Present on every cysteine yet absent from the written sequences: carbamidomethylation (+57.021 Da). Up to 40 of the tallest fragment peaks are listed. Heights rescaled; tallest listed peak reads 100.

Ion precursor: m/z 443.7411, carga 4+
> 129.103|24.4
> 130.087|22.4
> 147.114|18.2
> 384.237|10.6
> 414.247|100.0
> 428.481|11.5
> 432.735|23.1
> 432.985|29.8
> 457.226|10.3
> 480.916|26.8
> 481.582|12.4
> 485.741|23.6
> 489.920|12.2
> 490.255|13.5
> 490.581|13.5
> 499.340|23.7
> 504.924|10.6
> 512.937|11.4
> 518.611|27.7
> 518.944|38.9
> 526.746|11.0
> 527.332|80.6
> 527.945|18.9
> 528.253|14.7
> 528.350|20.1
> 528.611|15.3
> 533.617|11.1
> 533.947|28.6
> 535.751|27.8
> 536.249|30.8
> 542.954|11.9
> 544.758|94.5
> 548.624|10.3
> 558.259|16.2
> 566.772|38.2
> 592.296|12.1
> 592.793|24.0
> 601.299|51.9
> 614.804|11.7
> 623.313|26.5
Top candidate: RISGLIYEETRGVLK, carrying a calcium ion in place of two protons (+37.947 Da) at an undetermined site
P(correct): 0.40
Measured neutral mass: 1770.935 Da
Labelled peaks: 129.103 = y1-H2O, 130.087 = y1-NH3, 147.114 = y1, 414.247 = b4, 485.741 = b8^2+, 499.340 = a5, 504.924 = b13^3+, 527.332 = b5, 558.259 = y9-NH3^2+, 566.772 = y9^2+, 614.804 = y10-NH3^2+, 623.313 = y10^2+

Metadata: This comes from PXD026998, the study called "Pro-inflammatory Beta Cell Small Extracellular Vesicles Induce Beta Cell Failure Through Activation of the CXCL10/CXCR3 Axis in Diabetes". The sample analysed here came from Mus musculus. Sample conditions: strain: MIN6; material: small extracellular vesicles from beta cells; treatment: pro-inflammatory cytokines. The enzyme used for digestion was trypsin. Fragment spectra were generated by HCD and measured on Orbitrap Fusion Lumos.